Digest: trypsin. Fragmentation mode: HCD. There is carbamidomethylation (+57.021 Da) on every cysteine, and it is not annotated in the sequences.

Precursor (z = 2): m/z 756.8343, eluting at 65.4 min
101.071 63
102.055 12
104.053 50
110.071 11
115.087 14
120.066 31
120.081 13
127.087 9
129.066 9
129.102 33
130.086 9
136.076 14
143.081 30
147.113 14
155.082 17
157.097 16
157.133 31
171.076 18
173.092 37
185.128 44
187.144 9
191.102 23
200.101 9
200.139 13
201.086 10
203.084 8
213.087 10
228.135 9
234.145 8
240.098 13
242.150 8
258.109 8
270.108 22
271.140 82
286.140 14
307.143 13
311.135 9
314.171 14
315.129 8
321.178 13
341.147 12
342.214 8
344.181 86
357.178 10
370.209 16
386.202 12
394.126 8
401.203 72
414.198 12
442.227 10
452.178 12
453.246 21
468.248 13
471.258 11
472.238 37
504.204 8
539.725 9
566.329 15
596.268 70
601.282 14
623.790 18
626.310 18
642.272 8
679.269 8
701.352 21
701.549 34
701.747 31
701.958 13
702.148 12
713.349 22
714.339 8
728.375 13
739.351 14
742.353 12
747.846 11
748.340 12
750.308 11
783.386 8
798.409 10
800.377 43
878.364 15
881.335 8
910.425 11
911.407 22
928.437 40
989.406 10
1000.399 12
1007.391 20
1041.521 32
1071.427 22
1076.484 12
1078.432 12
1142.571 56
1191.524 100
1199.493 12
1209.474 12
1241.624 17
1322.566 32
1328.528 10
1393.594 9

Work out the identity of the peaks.
y_1 +T = 120.066; y_2 +A = 191.102; y_8 = 1000.399; y_9 +A = 1071.427; y_10 +Q = 1199.493; y_11 +E = 1328.528; b_2 +LA = 185.128; b_3 +E = 314.171; b_4 +Q = 442.227; b_7 +AER = 798.409; b_9 +YD = 1076.484; b_10 +D = 1191.524; b_10^2 = 596.268; b_11 +M = 1322.566; b_12 +A = 1393.594; y_1-18 = 102.055; y_2-18 = 173.092; b_8-18^2 = 472.238; a_2 = 157.133; internal YDD = 394.126; immonium Q = 101.071; immonium M = 104.053; immonium Y = 136.076

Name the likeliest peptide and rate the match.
{"LAEQAERYDDMAT": "99%"}

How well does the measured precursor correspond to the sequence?
By calculation the m/z is 756.8354, which means an error of -1.4 ppm.

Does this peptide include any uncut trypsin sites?
1, C-terminal to R7.

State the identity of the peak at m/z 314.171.
At m/z 314.171 the ion is b_3, which denotes the first 3 residues (LAE), charge 1+.

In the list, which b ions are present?
b2, b3, b4, b7, b9, b10, b11 and b12.